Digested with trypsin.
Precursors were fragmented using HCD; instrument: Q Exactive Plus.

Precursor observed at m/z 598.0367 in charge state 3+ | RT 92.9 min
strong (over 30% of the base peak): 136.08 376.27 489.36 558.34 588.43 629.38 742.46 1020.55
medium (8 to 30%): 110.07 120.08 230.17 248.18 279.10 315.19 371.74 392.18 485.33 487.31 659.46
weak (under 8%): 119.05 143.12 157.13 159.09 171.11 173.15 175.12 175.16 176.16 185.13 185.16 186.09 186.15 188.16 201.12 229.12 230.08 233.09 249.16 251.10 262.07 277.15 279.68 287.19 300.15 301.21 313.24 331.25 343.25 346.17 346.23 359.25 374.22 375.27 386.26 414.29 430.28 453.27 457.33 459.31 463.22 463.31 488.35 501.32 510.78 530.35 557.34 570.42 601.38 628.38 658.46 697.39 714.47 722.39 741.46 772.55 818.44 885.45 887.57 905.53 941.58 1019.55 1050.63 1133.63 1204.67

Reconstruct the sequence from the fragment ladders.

Converting the precursor at m/z 598.0367 (3+) to neutral mass gives 1791.088 Da.

y series read C-terminus first; origin at water plus a proton (19.018):
y1 376.27: +357.25 = K(+229.16)
y2 489.36: +113.09 = L/I
y3 588.43: +99.07 = V
y4 659.46: +71.03 = A
y5 772.55: +113.09 = L/I
y6 887.57: +115.02 = D
y7 1050.63: +163.06 = Y
Spacing between the final y ion and MH+: 741.47 = residues not identified by this step

b series | from N-terminus | start H+ (1.007):
b1 287.19: +286.18 = G with the terminal +229.16
b2 374.22: +87.03 = S
b3 487.31: +113.09 = L/I
b4 558.34: +71.03 = A
b5 629.38: +71.04 = A
b6 742.46: +113.08 = L/I
b7 905.53: +163.07 = Y
b8 1020.55: +115.02 = D
b9 1133.63: +113.08 = L/I
b10 1204.67: +71.04 = A
From the final b ion to the whole peptide (MH+ minus water): 569.41 = residues not identified by this step

The sequence assigned to this spectrum is (+229.16)-GSLAALYDLAVLK(+229.16), and its computed mass is 1791.091 Da. The mass differences alone cannot distinguish L from I.

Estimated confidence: 0.99
Identified fragments: 136.08 -> immonium Y, 143.12 -> int AV-28, 157.13 -> int LA-28, 171.11 -> int AV, 185.13 -> int LA, 201.12 -> int SL, 229.12 -> int DL, 230.17 -> whole tag, 249.16 -> int LY-28, 251.10 -> int YD-28, 277.15 -> int LY, 279.10 -> int YD, 287.19 -> b1, 300.15 -> int DLA, 346.23 -> a2, 359.25 -> y1-17, 374.22 -> b2, 376.27 -> y1, 392.18 -> int LYD, 459.31 -> a3, 463.22 -> int ALYD, 487.31 -> b3, 489.36 -> y2, 530.35 -> a4, 558.34 -> b4, 570.42 -> y3-18, 588.43 -> y3, 601.38 -> a5, 629.38 -> b5, 659.46 -> y4, 714.47 -> a6, 742.46 -> b6, 772.55 -> y5, 887.57 -> y6, 905.53 -> b7, 1020.55 -> b8, 1050.63 -> y7, 1133.63 -> b9, 1204.67 -> b10